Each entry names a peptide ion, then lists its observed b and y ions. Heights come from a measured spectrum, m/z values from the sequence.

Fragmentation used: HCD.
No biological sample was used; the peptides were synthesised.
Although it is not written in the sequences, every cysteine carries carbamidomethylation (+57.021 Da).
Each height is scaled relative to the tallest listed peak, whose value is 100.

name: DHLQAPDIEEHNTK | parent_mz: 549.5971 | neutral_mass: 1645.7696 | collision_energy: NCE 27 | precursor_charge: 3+
253.093   100 [b2]
777.353   87 [b7]
757.348   72 [y6]
565.273   71 [b5]
541.759   67 [y9++]
435.719   48 [y7++]
366.177   46 [b3]
697.849   41 [y12++]
628.305   41 [y5]
577.278   36 [y10++]
499.262   33 [y4]
494.236   32 [b4]
1082.511   28 [y9]
362.203   18 [y3]
890.437   18 [b8]
1153.548   17 [y10]
870.432   17 [y7]
985.458   16 [y8]
379.177   16 [y6++]
641.307   15 [y11++]
750.839   11 [b13++]
250.135   11 [y4++]
1019.479   9 [b9]
1148.522   8 [b10]
314.656   8 [y5++]
147.113   7 [y1]
248.160   6 [y2]
643.294   5 [b11++]
$$$$

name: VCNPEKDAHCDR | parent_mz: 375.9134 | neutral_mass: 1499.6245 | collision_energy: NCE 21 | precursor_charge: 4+
467.859   100 [y11+++]
564.249   46 [y9++]
329.640   22 [y5++]
451.201   12 [y7++]
450.177   9 [y3]
414.516   8 [y10+++]
376.501   8 [y9+++]
175.119   6 [y1]
422.187   6 [b7++]
587.235   3 [y4]
387.153   3 [y6++]
658.273   3 [y5]
294.121   3 [y4++]
260.106   2 [b2]
621.270   2 [y10++]
471.202   1 [b4]
374.149   1 [b3]
351.159   1 [b9+++]
773.299   1 [y6]
$$$$

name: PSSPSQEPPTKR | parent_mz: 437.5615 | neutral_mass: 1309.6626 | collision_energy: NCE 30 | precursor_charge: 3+
598.367   100 [y5]
299.687   75 [y5++]
501.314   51 [y4]
520.280   41 [y9++]
607.312   24 [y11++]
175.119   20 [y1]
185.092   18 [b2]
727.410   18 [y6]
563.796   16 [y10++]
584.267   11 [b6]
456.209   9 [b5]
942.500   9 [y8]
272.124   9 [b3]
713.310   8 [b7]
251.161   6 [y4++]
$$$$

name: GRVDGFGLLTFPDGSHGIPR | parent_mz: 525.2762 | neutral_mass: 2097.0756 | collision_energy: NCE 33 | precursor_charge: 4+
468.238   100 [y9++]
689.337   40 [b7]
802.421   35 [b8]
541.773   27 [y10++]
935.469   24 [y9]
362.198   11 [y7++]
592.296   10 [y11++]
442.277   9 [y4]
272.172   9 [y2]
723.390   8 [y7]
838.417   7 [y8]
419.712   7 [y8++]
579.336   5 [y5]
428.225   4 [b4]
632.315   4 [b6]
485.247   4 [b5]
915.505   4 [b9]
648.838   4 [y12++]
312.495   4 [y9+++]
290.172   3 [y5++]
508.780   2 [b10++]
401.714   2 [b8++]
666.368   2 [y6]
175.119   2 [y1]
361.517   1 [y10+++]
1016.552   1 [b10]
385.256   1 [y3]
1082.538   1 [y10]
345.172   1 [b7++]
333.688   1 [y6++]
458.256   1 [b9++]
214.130   1 [b2]
$$$$

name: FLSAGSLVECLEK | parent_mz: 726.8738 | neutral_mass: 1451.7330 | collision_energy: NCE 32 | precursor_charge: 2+
1192.588   100 [y11]
1034.519   64 [y9]
261.160   50 [b2]
678.313   44 [y5]
777.381   38 [y6]
147.113   28 [y1]
1105.556   25 [y10]
977.497   23 [y8]
549.270   20 [y4]
348.192   19 [b3]
890.465   15 [y7]
$$$$

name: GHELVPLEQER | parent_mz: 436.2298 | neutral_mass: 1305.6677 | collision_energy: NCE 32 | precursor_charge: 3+
561.263   100 [y4]
536.283   82 [b5]
437.214   70 [b4]
324.130   69 [b3]
674.347   48 [y5]
432.220   40 [y3]
771.400   29 [y6]
175.119   27 [y1]
195.088   25 [b2]
386.203   23 [y6++]
304.162   9 [y2]
317.171   7 [b6++]
633.336   4 [b6]
746.420   2 [b7]
268.645   1 [b5++]
435.738   1 [y7++]
216.614   1 [y3++]
337.677   1 [y5++]
$$$$

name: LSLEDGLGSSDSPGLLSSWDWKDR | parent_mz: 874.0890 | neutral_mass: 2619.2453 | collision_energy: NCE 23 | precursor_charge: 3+
946.942   100 [y17++]
1031.995   34 [y19++]
1089.509   33 [y20++]
1154.030   19 [y21++]
918.432   17 [y16++]
201.123   14 [b2]
730.370   14 [y12++]
1003.484   13 [y18++]
728.383   13 [b7]
773.886   12 [y13++]
558.277   11 [b5]
443.250   11 [b4]
831.400   9 [y14++]
615.298   9 [b6]
1079.490   8 [y8]
175.119   8 [y1]
540.249   7 [y8++]
604.320   6 [y4]
1254.088   6 [y23++]
1192.575   4 [y9]
785.404   4 [b8]
596.791   3 [y9++]
$$$$

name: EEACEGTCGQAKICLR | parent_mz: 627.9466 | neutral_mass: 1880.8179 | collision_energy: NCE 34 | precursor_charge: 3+
632.318   100 [y11++]
696.840   51 [y12++]
553.284   47 [y9++]
448.234   37 [y3]
760.450   35 [y6]
561.318   35 [y4]
689.413   32 [y5]
945.530   31 [y8]
776.855   28 [y13++]
175.119   25 [y1]
812.374   21 [y14++]
603.808   20 [y10++]
259.092   19 [b2]
1105.561   15 [y9]
1263.630   12 [y11]
473.269   11 [y8++]
888.508   9 [y7]
288.203   8 [y2]
1392.672   5 [y12]
330.130   4 [b3]
380.729   3 [y6++]
345.210   3 [y5++]
$$$$

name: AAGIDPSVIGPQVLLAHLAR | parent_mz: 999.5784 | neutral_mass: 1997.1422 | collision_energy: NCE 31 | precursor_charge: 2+
1174.705   100 [y11]
1287.790   68 [y12]
1117.684   45 [y10]
785.975   39 [y15++]
1570.943   31 [y15]
428.214   17 [b5]
175.119   17 [y1]
793.504   17 [y7]
711.367   16 [b8]
200.103   16 [b3]
567.336   16 [y5]
496.299   14 [y4]
1685.970   11 [y16]
1386.858   10 [y13]
313.187   9 [b4]
143.081   8 [b2]
359.240   8 [y3]
587.856   7 [y11++]
824.451   6 [b9]
612.299   6 [b7]
680.420   6 [y6]
693.933   6 [y13++]
892.573   6 [y8]
1473.890   5 [y14]
843.489   5 [y16++]
881.473   5 [b10]
246.156   4 [y2]
644.398   4 [y12++]
559.346   4 [y10++]
$$$$

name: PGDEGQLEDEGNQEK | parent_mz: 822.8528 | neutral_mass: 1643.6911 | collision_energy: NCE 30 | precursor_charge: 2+
270.108   100 [b3]
399.151   89 [b4]
1061.475   89 [y9]
819.348   87 [y7]
948.391   75 [y8]
1246.555   72 [y11]
584.231   68 [b6]
704.321   65 [y6]
575.278   60 [y5]
697.315   50 [b7]
826.358   45 [b8]
147.113   44 [y1]
941.385   43 [b9]
1547.646   27 [y14]
456.173   24 [b5]
155.081   23 [b2]
276.155   20 [y2]
1189.533   19 [y10]
1375.597   18 [y12]
1369.550   16 [b13]
1070.427   15 [b10]
404.214   14 [y3]
1241.492   13 [b12]
1127.449   12 [b11]
$$$$

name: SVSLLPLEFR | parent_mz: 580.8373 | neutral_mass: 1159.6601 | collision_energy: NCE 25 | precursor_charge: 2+
661.367   100 [y5]
974.567   34 [y8]
187.108   21 [b2]
774.451   20 [y6]
387.224   15 [b4]
274.140   9 [b3]
500.308   9 [b5]
887.535   6 [y7]
331.187   5 [y5++]
387.729   5 [y6++]
322.187   3 [y2]
487.787   1 [y8++]
564.314   1 [y4]
451.230   1 [y3]
175.119   1 [y1]
597.361   1 [b6]
537.321   1 [y9++]
839.487   1 [b8]
710.445   1 [b7]
444.271   1 [y7++]
$$$$

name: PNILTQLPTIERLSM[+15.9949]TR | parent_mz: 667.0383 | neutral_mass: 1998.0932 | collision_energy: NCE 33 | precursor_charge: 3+
667.377   100 [b6]
212.103   77 [b2]
212.105   77 [y3++]
781.422   70 [y13++]
837.964   60 [y14++]
325.187   52 [b3]
666.869   41 [y11++]
951.527   35 [y16++]
894.506   31 [y15++]
610.327   27 [y10++]
730.898   22 [y12++]
175.119   22 [y1]
438.271   10 [b4]
539.319   5 [b5]
$$$$

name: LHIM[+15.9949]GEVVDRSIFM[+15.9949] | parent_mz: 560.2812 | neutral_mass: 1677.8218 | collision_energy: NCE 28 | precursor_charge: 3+
313.122   100 [y2]
166.053   68 [y1]
757.395   44 [b13++]
683.861   39 [b12++]
784.366   27 [y6]
697.334   27 [b6]
627.319   24 [b11++]
796.402   23 [b7]
883.434   22 [y7]
251.150   18 [b2]
349.171   11 [b6++]
364.234   8 [b3]
669.339   6 [y5]
442.221   6 [y7++]
511.270   6 [b4]
335.173   6 [y5++]
583.803   5 [b10++]
982.503   5 [y8]
568.291   4 [b5]
398.705   2 [b7++]
491.755   1 [y8++]
513.238   1 [y4]
895.471   1 [b8]
284.649   1 [b5++]
1366.715   1 [b12]
$$$$